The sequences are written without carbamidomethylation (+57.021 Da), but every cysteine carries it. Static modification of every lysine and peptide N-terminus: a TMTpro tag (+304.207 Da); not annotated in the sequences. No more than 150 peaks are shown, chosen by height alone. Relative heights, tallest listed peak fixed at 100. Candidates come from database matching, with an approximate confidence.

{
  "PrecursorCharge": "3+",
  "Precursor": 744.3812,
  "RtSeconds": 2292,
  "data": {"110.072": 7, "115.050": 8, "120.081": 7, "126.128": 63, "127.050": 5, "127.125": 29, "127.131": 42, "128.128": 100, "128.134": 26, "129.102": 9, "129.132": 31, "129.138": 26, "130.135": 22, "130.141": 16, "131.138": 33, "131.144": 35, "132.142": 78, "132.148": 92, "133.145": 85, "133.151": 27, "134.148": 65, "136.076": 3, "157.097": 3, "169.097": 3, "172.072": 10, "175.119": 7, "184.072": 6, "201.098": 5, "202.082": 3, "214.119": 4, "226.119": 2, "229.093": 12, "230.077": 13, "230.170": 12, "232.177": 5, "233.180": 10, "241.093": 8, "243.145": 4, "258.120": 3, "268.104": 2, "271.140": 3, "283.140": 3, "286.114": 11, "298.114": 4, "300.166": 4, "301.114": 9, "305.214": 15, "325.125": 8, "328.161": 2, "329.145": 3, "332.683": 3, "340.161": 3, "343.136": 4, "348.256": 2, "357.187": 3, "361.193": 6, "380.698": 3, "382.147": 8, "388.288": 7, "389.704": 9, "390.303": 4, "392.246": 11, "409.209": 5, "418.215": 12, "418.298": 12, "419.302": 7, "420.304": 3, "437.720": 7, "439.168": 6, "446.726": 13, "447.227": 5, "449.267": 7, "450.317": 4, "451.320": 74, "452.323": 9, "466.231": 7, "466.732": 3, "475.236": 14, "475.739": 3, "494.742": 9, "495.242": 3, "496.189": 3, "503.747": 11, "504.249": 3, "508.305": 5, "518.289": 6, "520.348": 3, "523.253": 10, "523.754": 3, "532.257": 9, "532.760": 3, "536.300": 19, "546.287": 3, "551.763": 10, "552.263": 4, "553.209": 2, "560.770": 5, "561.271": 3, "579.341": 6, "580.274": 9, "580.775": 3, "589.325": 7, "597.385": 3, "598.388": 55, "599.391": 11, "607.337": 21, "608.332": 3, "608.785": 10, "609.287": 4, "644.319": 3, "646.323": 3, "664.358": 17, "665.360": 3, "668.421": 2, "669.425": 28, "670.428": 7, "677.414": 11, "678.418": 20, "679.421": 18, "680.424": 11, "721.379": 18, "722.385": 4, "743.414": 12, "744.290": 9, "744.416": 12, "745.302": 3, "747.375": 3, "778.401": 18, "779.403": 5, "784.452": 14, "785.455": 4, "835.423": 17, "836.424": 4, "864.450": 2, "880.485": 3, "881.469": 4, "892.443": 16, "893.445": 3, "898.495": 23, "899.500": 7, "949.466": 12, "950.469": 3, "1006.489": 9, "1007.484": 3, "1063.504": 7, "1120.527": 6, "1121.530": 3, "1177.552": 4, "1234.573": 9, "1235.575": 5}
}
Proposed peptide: SGSAGGGGGGGGGGGVNDAFK (confidence 99%)
Modified residues: only the fixed ones; Elemental formula: C80[13C]14H149N25[15N]4O33; Mass error: -0.3 ppm; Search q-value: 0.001; From protein: Far upstream element-binding protein 1 (FUBP1, Q96AE4); Observed mass: 2230.122 Da; Termini: one end was not made by the enzyme; Stretches of unproven order: none
Peaks accounted for:
  115.050 int GG
  120.081 F immonium
  126.128 reporter
  127.125 reporter
  127.131 reporter
  128.128 reporter
  128.134 reporter
  129.102 int GV-CO
  129.132 reporter
  129.138 reporter
  130.135 reporter
  130.141 reporter
  131.138 reporter
  131.144 reporter
  132.142 reporter
  132.148 reporter
  133.145 reporter
  133.151 reporter
  134.148 reporter
  157.097 int GV
  172.072 int GGG
  202.082 int ND-CO
  214.119 int VN
  229.093 int GGGG
  230.077 int ND
  271.140 int GVN
  301.114 int NDA
  305.214 cleaved tag
  328.161 int GGVN
  329.145 int VND
  392.246 b1
  449.267 b2
  451.320 y1
  452.323 y1 iso1
  508.305 a3
  518.289 b3-H2O
  536.300 b3
  579.341 a4
  589.325 b4-H2O
  598.388 y2
  599.391 y2 iso1
  607.337 b4
  664.358 b5
  665.360 b5 iso1
  669.425 y3
  670.428 y3 iso1
  721.379 b6
  722.385 b6 iso1
  747.375 y15-NH3^2
  778.401 b7
  779.403 b7 iso1
  784.452 y4
  785.455 y4 iso1
  835.423 b8
  836.424 b8 iso1
  864.450 a9
  880.485 y5-H2O
  881.469 y5-NH3
  892.443 b9
  893.445 b9 iso1
  898.495 y5
  899.500 y5 iso1
  949.466 b10
  950.469 b10 iso1
  1006.489 b11
  1007.484 b11 iso1
  1063.504 b12
  1120.527 b13
  1121.530 b13 iso1
  1177.552 b14
  1234.573 b15
  1235.575 b15 iso1

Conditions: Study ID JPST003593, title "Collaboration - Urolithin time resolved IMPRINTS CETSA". The sample is from Homo sapiens. Digestion of the proteins employed trypsin. Run on Q Exactive, fragmented with HCD.